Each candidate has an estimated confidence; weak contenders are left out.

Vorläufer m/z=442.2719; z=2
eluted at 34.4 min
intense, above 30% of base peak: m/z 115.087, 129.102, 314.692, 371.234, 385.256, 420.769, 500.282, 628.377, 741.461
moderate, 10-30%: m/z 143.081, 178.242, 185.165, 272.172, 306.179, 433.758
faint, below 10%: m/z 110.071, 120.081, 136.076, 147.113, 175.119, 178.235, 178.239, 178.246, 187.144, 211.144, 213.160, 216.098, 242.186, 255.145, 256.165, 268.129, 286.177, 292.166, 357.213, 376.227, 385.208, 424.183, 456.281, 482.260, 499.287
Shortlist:
1. (carb)-VLKDLPR, 90%
Monoisotopic mass: 882.5287 Da
Error: +0.6 ppm
Bond coverage: 6 of 6
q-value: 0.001
Protein match: Pyruvate carboxylase, mitochondrial (PC, P11498)
Protein positions: 967-973
Organism: Homo sapiens
Ion assignments:
y1: 175.119
y2: 272.172
y3: 385.256
y4: 500.282
y5: 628.377
y5(2+): 314.692
y6: 741.461
y6(2+): 371.234
b1: 143.081
b2: 256.165
b4: 499.287
y2-NH3: 255.145
y5-NH3(2+): 306.179
b4-NH3: 482.260
a1: 115.087
parent-NH3(2+): 433.758
internal LP: 211.144
internal LK: 242.186
internal LKD: 357.213

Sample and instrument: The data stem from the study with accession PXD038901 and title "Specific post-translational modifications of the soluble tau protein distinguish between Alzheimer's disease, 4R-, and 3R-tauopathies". Sample source (organism): Homo sapiens. Conditions of this sample: material: post mortem brain cortex. enzyme=trypsin. Note that the data were acquired on Orbitrap Fusion Lumos with HCD fragmentation.